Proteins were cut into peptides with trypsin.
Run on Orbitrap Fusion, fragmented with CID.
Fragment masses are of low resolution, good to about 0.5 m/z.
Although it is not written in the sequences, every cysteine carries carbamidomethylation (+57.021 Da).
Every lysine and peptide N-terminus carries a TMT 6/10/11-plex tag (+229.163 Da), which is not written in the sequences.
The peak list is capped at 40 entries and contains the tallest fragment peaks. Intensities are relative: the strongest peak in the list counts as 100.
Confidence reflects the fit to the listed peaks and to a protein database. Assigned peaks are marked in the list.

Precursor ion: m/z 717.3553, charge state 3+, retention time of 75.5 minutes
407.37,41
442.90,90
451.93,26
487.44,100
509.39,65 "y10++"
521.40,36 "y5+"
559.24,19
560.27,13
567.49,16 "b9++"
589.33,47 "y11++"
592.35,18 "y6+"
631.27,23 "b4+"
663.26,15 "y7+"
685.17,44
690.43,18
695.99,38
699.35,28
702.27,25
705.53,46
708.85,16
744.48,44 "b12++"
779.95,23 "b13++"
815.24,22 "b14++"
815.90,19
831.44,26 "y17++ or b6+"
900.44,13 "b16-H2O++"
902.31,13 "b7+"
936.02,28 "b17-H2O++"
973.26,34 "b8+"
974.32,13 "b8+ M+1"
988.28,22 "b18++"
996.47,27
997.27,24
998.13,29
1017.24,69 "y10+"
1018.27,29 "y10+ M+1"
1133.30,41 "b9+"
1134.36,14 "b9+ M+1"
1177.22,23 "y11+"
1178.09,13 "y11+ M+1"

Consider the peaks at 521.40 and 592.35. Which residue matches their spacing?
The gap equals 70.95 and corresponds to alanine (A), which has a residue mass of 71.04.

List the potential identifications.
- CVAALSAACPQEAASTASR (99%)

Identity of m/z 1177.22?
For m/z 1177.22, the assignment is y11+: the last 11 residues (CPQEAASTASR), charge 1+.

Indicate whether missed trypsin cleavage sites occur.
No, none.